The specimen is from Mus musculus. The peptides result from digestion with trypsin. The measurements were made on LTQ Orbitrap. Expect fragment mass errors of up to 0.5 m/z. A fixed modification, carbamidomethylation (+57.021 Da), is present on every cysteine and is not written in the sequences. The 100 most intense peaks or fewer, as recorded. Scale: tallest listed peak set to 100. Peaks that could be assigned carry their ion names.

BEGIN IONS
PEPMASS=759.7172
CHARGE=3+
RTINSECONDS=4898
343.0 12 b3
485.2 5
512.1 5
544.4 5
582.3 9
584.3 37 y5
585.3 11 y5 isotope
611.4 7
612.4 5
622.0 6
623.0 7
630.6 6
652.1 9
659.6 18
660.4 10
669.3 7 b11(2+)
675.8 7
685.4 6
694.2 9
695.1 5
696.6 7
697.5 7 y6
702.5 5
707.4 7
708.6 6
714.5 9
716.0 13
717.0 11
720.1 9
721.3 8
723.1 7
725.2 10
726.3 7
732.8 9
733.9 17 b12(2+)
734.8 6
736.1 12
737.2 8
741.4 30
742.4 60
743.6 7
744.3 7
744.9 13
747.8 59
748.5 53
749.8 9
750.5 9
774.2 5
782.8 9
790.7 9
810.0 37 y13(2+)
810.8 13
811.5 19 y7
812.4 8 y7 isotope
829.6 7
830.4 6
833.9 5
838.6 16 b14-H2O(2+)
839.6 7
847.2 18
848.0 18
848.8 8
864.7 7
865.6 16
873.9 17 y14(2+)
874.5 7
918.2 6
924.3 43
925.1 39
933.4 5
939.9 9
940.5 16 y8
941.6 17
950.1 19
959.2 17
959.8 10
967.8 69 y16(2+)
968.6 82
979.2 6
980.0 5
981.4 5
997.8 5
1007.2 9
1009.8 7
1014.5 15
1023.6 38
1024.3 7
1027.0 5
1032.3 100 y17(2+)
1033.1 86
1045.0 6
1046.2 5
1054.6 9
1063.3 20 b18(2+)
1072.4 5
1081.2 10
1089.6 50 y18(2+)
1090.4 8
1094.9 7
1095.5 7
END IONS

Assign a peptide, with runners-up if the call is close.
VNESTQNWHQLENIGNFIK[+6.0201]
Posterior probability: 0.99

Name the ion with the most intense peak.
It is y17(2+) at m/z 1032.3: the last 17 residues (ESTQNWHQLENIGNFIK), charge 2+.

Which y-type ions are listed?
y5, y6, y7, y8, y13, y14, y16, y17 and y18.

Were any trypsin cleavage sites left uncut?
Zero missed sites.